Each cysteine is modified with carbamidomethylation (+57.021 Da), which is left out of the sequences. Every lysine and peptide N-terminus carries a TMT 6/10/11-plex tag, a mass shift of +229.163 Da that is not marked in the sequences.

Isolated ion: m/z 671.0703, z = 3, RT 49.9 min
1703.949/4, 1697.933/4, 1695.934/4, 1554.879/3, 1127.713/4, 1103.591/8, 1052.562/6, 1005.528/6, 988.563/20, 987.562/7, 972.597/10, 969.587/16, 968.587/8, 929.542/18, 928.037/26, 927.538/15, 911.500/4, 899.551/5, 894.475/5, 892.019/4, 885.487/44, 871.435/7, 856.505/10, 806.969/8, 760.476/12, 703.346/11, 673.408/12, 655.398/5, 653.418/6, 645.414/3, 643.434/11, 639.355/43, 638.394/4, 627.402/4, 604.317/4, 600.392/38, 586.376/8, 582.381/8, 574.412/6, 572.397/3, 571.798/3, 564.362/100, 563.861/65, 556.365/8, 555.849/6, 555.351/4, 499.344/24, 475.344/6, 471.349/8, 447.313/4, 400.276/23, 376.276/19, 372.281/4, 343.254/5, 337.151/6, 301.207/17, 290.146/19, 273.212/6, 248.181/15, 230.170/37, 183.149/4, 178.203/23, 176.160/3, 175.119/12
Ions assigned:
- y_1 +K, 376.276
- y_2 +V, 475.344
- y_3 +V, 574.412
- y_5 +GE, 760.476
- y_8++ +PIR, 563.861
- b_1 +A, 301.207
- b_2 +V, 400.276
- b_3 +V, 499.344
- b_4 +S, 586.376
- b_5 +S, 673.408
- b_7 +PD, 885.487
- y_6-NH3, 899.551
- y_8-NH3++, 555.351
- b_5-H2O, 655.398
- a_1, 273.212
- a_2, 372.281
- a_3, 471.349
- a_5, 645.414
- whole tag, 230.170
- y_8-NH3++ isotope, 555.849
Matches:
- AVVSSPDPIRGEVVK	0.99
Molecular formula: C84[13C]8H157N21[15N]2O26; Calculated monoisotopic mass: 2010.1879 Da; Backbone bonds with an ion: 10 of 14; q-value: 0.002; Specificity: one end was not made by the enzyme; Stretches of unproven order: P6-D7, P8-R10, G11-E12

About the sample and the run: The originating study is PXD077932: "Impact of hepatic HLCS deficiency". The sample comes from Mus musculus. Digested with trypsin. The fragmentation method was HCD, and the measurements were made on Orbitrap Fusion Lumos.